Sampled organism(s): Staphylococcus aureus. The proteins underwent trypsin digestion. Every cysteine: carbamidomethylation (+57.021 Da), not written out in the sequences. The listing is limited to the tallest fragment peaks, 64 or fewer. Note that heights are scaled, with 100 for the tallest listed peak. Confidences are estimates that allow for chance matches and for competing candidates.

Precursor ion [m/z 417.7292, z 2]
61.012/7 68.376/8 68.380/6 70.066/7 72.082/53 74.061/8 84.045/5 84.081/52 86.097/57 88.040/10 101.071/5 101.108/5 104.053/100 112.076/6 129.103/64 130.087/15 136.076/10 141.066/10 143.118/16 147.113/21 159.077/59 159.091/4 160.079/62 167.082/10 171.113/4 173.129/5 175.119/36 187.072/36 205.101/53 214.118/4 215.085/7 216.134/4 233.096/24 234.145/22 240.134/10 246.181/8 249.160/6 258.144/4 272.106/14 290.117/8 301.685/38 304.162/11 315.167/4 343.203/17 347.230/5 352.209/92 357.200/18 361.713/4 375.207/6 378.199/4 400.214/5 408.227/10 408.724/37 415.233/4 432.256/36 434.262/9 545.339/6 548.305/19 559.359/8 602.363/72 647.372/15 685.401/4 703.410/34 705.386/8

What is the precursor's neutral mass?
From (m/z − 1.00728) × 2 we get 833.444 Da.

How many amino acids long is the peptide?
It contains 7 residues.

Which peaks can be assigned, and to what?
74.061 [imm(T)], 84.045 [imm(E-H2O)], 84.081 [imm(K-NH3)], 86.097 [imm(L/I)], 101.108 [imm(K)], 104.053 [imm(M)], 141.066 [internal TG-H2O], 143.118 [internal GI-CO], 159.077 [internal TG], 171.113 [internal GI], 175.119 [y1], 205.101 [a2], 215.085 [b2-H2O], 233.096 [b2], 240.134 [internal KE-H2O], 258.144 [internal KE], 272.106 [b3-H2O], 290.117 [b3], 301.685 [y5 2+], 304.162 [y2], 343.203 [y6-H2O 2+], 352.209 [y6 2+], 408.724 [precursor-H2O 2+], 415.233 [y3-NH3], 432.256 [y3], 545.339 [y4], 602.363 [y5], 685.401 [y6-H2O], 703.410 [y6]

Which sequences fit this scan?
MTGIKER, confident
Likely also present: DAVNSISK/2 at m/z 417.22, with 147.113 [y1], 187.072 [b2], 234.145 [y2], 347.230 [y3], 434.262 [y4], 548.305 [y5], 647.372 [y6]